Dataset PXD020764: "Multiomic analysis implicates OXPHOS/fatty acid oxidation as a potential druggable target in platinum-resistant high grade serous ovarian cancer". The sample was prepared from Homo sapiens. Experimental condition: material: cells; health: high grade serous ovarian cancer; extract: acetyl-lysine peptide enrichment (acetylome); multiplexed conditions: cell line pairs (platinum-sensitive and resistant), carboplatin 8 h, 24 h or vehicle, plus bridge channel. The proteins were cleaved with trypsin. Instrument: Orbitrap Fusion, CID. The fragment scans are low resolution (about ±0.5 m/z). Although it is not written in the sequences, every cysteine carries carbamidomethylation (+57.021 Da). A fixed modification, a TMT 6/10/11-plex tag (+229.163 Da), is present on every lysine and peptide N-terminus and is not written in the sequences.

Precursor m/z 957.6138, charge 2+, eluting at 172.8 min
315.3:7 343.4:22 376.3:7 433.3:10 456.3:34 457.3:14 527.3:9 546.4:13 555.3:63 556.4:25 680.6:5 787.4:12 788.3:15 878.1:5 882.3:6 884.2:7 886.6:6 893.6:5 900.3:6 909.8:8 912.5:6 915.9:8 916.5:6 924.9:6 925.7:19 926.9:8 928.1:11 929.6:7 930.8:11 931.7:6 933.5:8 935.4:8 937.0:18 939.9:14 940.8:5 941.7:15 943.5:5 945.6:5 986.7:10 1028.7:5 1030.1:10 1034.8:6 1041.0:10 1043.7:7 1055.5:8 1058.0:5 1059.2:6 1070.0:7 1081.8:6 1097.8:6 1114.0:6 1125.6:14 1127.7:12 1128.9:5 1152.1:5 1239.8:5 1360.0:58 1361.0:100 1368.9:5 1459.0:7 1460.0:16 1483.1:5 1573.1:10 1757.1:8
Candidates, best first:
1) LLVPTQFVGAIIGK [60%]
2) ILVPTQFVGAIIGK [35%]
I/L variants: identical fragment masses.
Observed mass: 1913.213 Da
Annotated peaks (best match): a1 (315.3) | b1 (343.4) | y1 (376.3) | y2 (433.3) | b2 (456.3) | b2 isotope (457.3) | a3 (527.3) | y3 (546.4) | b3 (555.3) | b3 isotope (556.4) | y11(2+) (680.6) | y6 (787.4) | y7 (886.6) | b7 (1028.7) | b8 (1127.7) | y11 (1360.0) | b11 (1368.9) | y12 (1459.0)